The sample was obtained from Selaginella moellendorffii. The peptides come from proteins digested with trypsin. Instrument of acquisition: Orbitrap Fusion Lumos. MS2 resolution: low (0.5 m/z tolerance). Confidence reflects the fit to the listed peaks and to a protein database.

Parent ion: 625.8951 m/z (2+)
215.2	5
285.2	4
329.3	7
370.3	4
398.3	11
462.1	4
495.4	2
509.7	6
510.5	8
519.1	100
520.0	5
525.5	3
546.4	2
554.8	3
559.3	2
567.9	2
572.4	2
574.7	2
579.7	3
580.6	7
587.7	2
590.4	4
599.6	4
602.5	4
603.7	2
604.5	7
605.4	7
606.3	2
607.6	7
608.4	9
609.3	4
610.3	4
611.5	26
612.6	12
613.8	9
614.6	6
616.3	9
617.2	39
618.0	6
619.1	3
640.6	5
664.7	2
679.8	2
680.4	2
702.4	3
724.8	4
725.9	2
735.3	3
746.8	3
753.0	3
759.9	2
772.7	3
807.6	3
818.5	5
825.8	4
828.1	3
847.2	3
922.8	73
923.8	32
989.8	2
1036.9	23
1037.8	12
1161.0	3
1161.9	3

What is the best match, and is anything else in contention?
TLNPTLPILLR - secure

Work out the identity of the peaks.
* 215.2 = b2+
* 329.3 = b3+
* 398.3 = a4+
* 510.5 = b5-NH3+
* 519.1 = y9++
* 611.5 = y5+
* 612.6 = y5+ iso1
* 617.2 = precursor-H2O++
* 640.6 = b6+
* 724.8 = y6+
* 725.9 = y6+ iso1
* 807.6 = y7-H2O+
* 922.8 = y8+
* 923.8 = y8+ iso1
* 1036.9 = y9+
* 1037.8 = y9+ iso1

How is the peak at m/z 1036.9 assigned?
That peak, m/z 1036.9, is y9+: the last 9 residues (NPTLPILLR), charge 1+.

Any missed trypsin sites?
It has none.

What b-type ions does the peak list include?
b2, b3 and b6.

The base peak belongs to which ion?
The peak at m/z 519.1 belongs to y9++, i.e. the last 9 residues (NPTLPILLR), charge 2+.